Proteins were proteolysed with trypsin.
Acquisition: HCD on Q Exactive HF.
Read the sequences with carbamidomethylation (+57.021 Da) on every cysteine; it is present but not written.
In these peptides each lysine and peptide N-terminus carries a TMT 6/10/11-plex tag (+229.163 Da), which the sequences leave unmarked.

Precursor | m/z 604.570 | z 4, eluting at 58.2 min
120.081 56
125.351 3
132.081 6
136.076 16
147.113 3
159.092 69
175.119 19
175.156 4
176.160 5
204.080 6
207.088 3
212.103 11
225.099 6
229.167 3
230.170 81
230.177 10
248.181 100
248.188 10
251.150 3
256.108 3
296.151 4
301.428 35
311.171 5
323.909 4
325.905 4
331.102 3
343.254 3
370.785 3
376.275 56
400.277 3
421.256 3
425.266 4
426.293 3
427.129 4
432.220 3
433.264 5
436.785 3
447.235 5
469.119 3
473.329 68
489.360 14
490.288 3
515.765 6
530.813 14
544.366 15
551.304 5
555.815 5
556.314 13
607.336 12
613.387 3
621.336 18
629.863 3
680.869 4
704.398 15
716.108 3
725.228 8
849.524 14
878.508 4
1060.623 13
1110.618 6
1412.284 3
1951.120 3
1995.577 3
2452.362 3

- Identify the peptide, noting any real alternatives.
  * KYDSTGMFHWCAPK (prob. 99%)

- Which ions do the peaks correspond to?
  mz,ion
376.28,y1
473.33,y2
544.37,y3
704.40,y4
433.26,b3^2
1110.62,b6
555.82,b6^2
621.34,b7^2
120.08,Imm-F
136.08,Imm-Y
159.09,Imm-W
230.17,cleaved tag

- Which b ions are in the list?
  b3, b6 and b7.

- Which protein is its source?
  Calcium-activated potassium channel subunit alpha-1 (Kcnma1, Q08460), residues 754 to 767.

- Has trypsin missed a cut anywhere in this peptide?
  Missed cleavage count: 1; located after K1.